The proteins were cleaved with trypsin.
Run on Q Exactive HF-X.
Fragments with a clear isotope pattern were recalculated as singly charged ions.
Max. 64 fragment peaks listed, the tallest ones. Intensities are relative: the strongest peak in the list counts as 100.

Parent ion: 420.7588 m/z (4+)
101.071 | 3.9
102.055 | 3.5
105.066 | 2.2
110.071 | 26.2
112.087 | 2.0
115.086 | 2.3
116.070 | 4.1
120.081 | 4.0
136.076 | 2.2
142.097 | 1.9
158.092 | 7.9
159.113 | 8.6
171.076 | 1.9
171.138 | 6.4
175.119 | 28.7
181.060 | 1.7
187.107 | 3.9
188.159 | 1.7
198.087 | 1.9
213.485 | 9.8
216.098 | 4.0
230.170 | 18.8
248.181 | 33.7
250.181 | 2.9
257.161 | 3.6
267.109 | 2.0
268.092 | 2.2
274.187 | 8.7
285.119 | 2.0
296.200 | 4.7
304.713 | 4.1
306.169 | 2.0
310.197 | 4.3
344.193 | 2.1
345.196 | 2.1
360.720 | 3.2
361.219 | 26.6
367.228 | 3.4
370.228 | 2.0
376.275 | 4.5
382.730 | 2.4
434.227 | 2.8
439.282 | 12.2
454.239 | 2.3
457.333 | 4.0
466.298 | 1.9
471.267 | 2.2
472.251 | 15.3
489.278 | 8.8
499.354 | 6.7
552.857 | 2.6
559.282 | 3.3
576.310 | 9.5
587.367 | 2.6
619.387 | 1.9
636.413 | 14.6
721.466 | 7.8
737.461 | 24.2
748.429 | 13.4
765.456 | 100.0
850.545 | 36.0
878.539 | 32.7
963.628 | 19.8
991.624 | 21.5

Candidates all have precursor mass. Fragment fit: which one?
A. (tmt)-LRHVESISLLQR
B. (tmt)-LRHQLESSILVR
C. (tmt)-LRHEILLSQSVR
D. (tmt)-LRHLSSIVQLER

C, (tmt)-LRHEILLSQSVR. Looking at matched b and y ions, we get 4 for A, 6 for B, 13 for C and 4 for D.

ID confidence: 99%
Matched peaks:
101.071 → imm Q
102.055 → imm E
110.071 → imm H
112.087 → imm R-NH3
158.092 → y1-NH3
159.113 → int. SV-CO
175.119 → y1
187.107 → int. SV
198.087 → int. SQ-H2O
216.098 → int. SQ
230.170 → whole tag
250.181 → b2++
257.161 → y2-NH3
267.109 → int. HE
274.187 → y2
310.197 → b3-NH3++
344.193 → y3-NH3
345.196 → y6++
361.219 → y3
471.267 → y4-H2O
472.251 → y4-NH3
489.278 → y4
499.354 → b2
552.857 → b7++
559.282 → y5-NH3
576.310 → y5
587.367 → b8-H2O++
619.387 → b3-NH3
636.413 → b3
737.461 → a4
748.429 → b4-NH3
765.456 → b4
850.545 → a5
878.539 → b5
963.628 → a6
991.624 → b6